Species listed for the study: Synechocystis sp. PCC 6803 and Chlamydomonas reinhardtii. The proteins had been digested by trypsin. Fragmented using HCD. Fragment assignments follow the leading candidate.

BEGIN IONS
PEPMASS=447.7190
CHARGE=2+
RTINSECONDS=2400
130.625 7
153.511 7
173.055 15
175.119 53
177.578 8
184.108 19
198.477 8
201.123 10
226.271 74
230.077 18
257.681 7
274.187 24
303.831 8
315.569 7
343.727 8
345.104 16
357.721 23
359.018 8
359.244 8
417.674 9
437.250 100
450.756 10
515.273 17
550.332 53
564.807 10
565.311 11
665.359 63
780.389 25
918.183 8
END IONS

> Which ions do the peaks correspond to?
ion	m/z
int(GD)	173.06
y1	175.12
b3	230.08
y2	274.19
b4	345.10
y3	437.25
y4	550.33
y5	665.36
y6	780.39

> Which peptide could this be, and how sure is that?
GGDDLYVR [near certain]

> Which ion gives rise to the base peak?
Peak at m/z 437.250, assigned y3: the last 3 residues (YVR), charge 1+.

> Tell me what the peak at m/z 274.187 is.
Ion y2 is the peak at m/z 274.187: the last 2 residues (VR), charge 1+.

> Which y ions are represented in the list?
y1, y2, y3, y4, y5 and y6.